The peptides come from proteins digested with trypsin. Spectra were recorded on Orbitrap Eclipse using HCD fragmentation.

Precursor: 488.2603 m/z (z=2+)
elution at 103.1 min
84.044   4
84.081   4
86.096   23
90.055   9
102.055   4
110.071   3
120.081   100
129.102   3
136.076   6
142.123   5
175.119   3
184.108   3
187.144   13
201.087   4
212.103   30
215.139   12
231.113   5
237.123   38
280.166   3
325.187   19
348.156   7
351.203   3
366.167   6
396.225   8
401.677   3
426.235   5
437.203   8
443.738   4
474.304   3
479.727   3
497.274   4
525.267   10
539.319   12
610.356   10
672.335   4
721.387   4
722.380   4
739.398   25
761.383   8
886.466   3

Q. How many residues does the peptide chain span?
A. A total of 9 residues.

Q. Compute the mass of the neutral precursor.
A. In daltons, 974.506, from (m/z − 1.00728) × 2.

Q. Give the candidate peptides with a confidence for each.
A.
1) ITPNLAEFA - very high

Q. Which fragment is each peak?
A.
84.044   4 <Imm-E-H2O>
84.081   4 <n/a>
86.096   23 <Imm-L/I>
90.055   9 <y(1)>
102.055   4 <Imm-E>
110.071   3 <n/a>
120.081   100 <Imm-F>
129.102   3 <n/a>
136.076   6 <n/a>
142.123   5 <n/a>
175.119   3 <n/a>
184.108   3 <int PN-CO>
187.144   13 <a(2)>
201.087   4 <int AE>
212.103   30 <int PN>
215.139   12 <b(2)>
231.113   5 <n/a>
237.123   38 <y(2)>
280.166   3 <n/a>
325.187   19 <int PNL>
348.156   7 <y(3)-H2O>
351.203   3 <n/a>
366.167   6 <y(3)>
396.225   8 <int PNLA>
401.677   3 <n/a>
426.235   5 <b(4)>
437.203   8 <y(4)>
443.738   4 <n/a>
474.304   3 <n/a>
479.727   3 <n/a>
497.274   4 <n/a>
525.267   10 <int PNLAE>
539.319   12 <b(5)>
610.356   10 <b(6)>
672.335   4 <int PNLAEF>
721.387   4 <b(7)-H2O>
722.380   4 <n/a>
739.398   25 <b(7)>
761.383   8 <y(7)>
886.466   3 <b(8)>